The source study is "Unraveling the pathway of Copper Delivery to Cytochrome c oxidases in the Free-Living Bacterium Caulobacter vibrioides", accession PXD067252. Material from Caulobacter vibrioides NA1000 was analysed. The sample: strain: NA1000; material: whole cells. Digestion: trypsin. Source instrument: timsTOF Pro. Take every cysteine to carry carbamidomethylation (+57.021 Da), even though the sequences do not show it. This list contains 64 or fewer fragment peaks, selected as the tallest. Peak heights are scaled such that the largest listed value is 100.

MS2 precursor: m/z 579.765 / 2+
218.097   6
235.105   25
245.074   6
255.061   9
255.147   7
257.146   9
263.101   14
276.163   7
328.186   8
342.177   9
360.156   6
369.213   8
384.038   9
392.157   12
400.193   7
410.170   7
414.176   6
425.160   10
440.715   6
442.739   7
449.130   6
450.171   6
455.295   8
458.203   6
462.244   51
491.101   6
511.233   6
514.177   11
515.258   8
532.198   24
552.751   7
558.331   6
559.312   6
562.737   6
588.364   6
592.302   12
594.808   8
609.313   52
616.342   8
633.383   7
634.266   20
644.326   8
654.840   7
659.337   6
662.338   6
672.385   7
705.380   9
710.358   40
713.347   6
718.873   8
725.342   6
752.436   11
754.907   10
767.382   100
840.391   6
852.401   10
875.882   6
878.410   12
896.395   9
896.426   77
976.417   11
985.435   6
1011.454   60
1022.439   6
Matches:
* FDEGTFWTR - 0.99
Formula: C54H71N13O16
Monoisotopic mass: 1157.5142 Da
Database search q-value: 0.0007
Measured neutral mass: 1157.515 Da
Fragment matches:
235.11 → a2
245.07 → int(DE)
263.10 → b2
276.16 → y2
462.24 → y3
532.20 → b5-18
609.31 → y4
710.36 → y5
767.38 → y6
878.41 → y7-18
896.43 → y7
1011.45 → y8